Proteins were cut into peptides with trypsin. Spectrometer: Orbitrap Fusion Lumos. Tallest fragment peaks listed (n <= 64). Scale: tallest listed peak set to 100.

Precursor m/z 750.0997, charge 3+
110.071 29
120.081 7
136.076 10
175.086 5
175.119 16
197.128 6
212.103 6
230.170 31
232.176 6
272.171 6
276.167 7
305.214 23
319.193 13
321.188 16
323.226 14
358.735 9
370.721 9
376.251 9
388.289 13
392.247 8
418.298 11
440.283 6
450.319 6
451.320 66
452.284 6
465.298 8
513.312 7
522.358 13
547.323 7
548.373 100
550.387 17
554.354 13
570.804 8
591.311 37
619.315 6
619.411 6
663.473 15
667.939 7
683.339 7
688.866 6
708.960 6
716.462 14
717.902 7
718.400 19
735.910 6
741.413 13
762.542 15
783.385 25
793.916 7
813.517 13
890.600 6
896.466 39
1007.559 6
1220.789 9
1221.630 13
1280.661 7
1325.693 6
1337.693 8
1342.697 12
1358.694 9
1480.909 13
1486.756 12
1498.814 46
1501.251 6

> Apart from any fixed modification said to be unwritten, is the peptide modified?
Reportable modification: yes; a TMTpro tag on the N-terminus and a TMTpro tag on K14.

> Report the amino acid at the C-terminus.
K, that is, lysine.

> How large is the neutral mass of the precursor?
First m/z − 1.00728, then × 3: 2247.277 Da.

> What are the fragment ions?
110.071 -> H immonium, 120.081 -> F immonium, 305.214 -> whole tag, 451.320 -> y1, 452.284 -> b1, 550.387 -> y2, 663.473 -> y3, 762.542 -> y4, 783.385 -> b4, 890.600 -> y5, 896.466 -> b5, 1221.630 -> b8, 1358.694 -> b9, 1486.756 -> b10

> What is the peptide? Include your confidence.
[TMTpro]-FSDEIPVEHQVLVK[TMTpro], 0.99

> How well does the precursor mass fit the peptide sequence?
By calculation the m/z is 750.0993, which means an error of +0.6 ppm.